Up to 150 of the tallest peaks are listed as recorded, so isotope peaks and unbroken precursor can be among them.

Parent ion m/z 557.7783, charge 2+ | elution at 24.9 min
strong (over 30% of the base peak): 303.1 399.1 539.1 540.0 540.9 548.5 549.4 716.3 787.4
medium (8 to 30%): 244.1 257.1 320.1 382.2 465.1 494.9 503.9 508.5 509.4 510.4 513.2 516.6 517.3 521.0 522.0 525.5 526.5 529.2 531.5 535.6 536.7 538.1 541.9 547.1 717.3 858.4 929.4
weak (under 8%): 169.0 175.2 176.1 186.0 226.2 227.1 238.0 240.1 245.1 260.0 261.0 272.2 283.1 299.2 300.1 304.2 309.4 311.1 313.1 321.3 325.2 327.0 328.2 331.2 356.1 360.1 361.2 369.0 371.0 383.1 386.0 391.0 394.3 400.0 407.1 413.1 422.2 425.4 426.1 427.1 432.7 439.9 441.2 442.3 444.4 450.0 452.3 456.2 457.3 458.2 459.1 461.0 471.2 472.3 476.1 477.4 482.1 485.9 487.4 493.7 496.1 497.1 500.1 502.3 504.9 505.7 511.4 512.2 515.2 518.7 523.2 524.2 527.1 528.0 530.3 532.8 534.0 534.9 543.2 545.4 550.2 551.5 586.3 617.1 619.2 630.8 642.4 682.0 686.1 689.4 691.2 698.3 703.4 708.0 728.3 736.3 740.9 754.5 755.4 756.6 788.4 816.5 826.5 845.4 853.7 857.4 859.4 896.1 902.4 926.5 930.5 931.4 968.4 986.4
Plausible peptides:
1) GQAAAPSIEDR [95%]
Calculated mass: 1113.5415 Da
Explained intensity: 29%
Precursor neutral mass: 1113.542 Da
Order taken from the database: P6-R11
Peak labels:
548.5,precursor-H2O(2+)
716.3,y6
399.1,b5
787.4,y7
929.4,y9
717.3,y6+i
529.2,y10(2+)
858.4,y8
382.2,b5-NH3
257.1,b3
930.5,y9+i
400.0,b5+i
788.4,y7+i
186.0,b2
859.4,y8+i
328.2,b4
311.1,b4-NH3
169.0,b2-NH3
240.1,b3-NH3

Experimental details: Cleavage enzyme: trypsin. MS/MS fragmentation: CID. Fragment masses are of low resolution, good to about 0.5 m/z.